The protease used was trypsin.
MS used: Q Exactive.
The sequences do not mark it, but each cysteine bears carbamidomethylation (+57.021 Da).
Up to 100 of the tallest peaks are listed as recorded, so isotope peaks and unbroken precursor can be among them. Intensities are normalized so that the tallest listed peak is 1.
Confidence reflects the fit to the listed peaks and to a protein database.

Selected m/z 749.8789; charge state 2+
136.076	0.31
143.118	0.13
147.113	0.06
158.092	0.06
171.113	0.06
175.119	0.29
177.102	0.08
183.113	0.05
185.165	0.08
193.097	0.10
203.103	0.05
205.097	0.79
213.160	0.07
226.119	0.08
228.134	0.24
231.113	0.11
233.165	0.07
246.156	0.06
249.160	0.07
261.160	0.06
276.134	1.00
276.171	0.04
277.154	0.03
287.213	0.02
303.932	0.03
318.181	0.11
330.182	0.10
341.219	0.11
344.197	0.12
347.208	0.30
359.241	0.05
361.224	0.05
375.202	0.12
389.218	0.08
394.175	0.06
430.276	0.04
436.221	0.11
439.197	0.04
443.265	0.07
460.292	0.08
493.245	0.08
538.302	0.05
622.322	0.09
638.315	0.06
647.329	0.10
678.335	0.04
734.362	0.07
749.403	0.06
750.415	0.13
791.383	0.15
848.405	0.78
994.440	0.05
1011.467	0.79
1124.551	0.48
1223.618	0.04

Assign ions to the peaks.
175.119 is y1 +R; 246.156 is y2 +A; 359.241 is y3 +L; 430.276 is y4 +A; 647.329 is y6 +GC; 734.362 is y7 +S; 791.383 is y8 +G; 848.405 is y9 +G; 1011.467 is y10 +Y; 1124.551 is y11 +L; 1223.618 is y12 +V; 205.097 is b2 +FG; 276.134 is b3 +A; 375.202 is b4 +V; 158.092 is y1-NH3; 994.440 is y10-NH3; 177.102 is a2; 347.208 is a4; 143.118 is int(AV-CO); 171.113 is int(AV); 185.165 is int(VL-CO); 213.160 is int(VL); 228.134 is int(GAV); 249.160 is int(LY-CO); 277.154 is int(LY); 341.219 is int(GAVL); 136.076 is imm. Y

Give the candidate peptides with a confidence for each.
FGAVLYGGSGCALAR - confident, 99%

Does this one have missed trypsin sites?
Missed cleavages: none.

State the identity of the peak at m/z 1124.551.
The annotation at m/z 1124.551 is y11, which stands for the last 11 residues (LYGGSGCALAR), charge 1+.

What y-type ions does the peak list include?
y1, y2, y3, y4, y6, y7, y8, y9, y10, y11 and y12.

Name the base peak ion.
The annotation at m/z 276.134 is b3, which stands for the first 3 residues (FGA), charge 1+.